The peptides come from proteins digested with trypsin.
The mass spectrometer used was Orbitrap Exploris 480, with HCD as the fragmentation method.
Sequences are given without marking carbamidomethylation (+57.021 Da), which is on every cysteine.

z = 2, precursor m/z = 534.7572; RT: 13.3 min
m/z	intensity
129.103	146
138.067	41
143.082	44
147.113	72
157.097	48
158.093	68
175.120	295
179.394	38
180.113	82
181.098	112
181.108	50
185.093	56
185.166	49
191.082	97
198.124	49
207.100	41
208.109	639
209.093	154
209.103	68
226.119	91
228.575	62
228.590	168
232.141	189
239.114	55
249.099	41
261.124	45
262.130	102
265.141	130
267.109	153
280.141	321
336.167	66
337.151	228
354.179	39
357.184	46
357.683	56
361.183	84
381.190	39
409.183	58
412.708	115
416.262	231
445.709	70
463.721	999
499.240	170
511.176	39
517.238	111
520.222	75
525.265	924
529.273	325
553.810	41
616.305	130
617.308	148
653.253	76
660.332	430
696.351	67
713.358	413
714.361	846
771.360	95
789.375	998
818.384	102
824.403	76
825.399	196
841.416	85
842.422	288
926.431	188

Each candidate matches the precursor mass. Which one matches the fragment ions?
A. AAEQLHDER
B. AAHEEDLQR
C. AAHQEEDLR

Option: B; peptide: AAHEEDLQR.

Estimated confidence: firm
Ions assigned: 175.120: y1, 416.262: y3, 660.332: y5, 789.375: y6, 926.431: y7, 463.721: y7++, 499.240: y8++, 143.082: b2, 280.141: b3, 409.183: b4, 653.253: b6, 158.093: y1-NH3, 771.360: y6-H2O, 262.130: b3-H2O, 381.190: a4, 511.176: int. HEED